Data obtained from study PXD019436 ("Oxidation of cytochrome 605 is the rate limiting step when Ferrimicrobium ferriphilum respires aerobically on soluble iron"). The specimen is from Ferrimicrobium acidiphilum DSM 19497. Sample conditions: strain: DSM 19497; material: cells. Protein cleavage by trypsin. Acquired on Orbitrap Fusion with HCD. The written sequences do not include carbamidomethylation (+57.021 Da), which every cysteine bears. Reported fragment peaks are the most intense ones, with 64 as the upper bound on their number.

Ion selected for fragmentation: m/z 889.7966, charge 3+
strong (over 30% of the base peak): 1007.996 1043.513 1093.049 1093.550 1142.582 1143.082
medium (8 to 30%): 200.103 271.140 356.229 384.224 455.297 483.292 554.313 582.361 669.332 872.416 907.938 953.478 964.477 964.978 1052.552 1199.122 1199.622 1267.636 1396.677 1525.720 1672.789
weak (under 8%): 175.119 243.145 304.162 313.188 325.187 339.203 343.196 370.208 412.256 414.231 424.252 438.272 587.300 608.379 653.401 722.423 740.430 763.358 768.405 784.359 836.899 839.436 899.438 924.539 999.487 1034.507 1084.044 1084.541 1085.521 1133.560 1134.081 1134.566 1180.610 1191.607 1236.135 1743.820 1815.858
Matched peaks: 175.119 [y1 +R]; 304.162 [y2 +E]; 669.332 [y5 +DHI]; 768.405 [y6 +V]; 839.436 [y7 +A]; 953.478 [y8 +N]; 1052.552 [y9 +V]; 1180.610 [y10 +Q]; 1267.636 [y11 +S]; 1396.677 [y12 +E]; 1525.720 [y13 +E]; 763.358 [y13 2+]; 1672.789 [y14 +F]; 836.899 [y14 2+]; 1743.820 [y15 +A]; 872.416 [y15 2+]; 907.938 [y16 2+ +A]; 964.477 [y17 2+ +L]; 1007.996 [y18 2+ +S]; 1043.513 [y19 2+ +A]; 1093.049 [y20 2+ +V]; 1142.582 [y21 2+ +V]; 1199.122 [y22 2+ +L]; 200.103 [b3 +AGA]; 271.140 [b4 +A]; 384.224 [b5 +L]; 483.292 [b6 +V]; 582.361 [b7 +V]; 653.401 [b8 +A]; 740.430 [b9 +S]; 999.487 [y18-NH3 2+]; 1034.507 [y19-H2O 2+]; 1084.044 [y20-H2O 2+]; 1084.541 [y20-NH3 2+]; 722.423 [b9-H2O]; 243.145 [a4]; 356.229 [a5]; 455.297 [a6]; 313.188 [GAAL internal]; 343.196 [ASLA internal]; 964.978 [y17 2+ 13C]; 1093.550 [y20 2+ 13C]; 1143.082 [y21 2+ 13C]; 1199.622 [y22 2+ 13C]
Putative peptide: AGAALVVASLAAFEESQVNAVDHIER
Conf.: 99%
Elemental formula: C116H187N33O39
Precursor error: +0.6 ppm
Matched intensity: 89%
Bond coverage: 21 of 25
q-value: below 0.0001
Protein match: UDP-N-acetylglucosamine 1-carboxyvinyltransferase (murA, A0A0D8FW83)
Residues: 374-399
Organism: Ferrimicrobium acidiphilum
Precursor neutral mass: 2666.368 Da
Order not shown by the fragments: A1-A3, D22-I24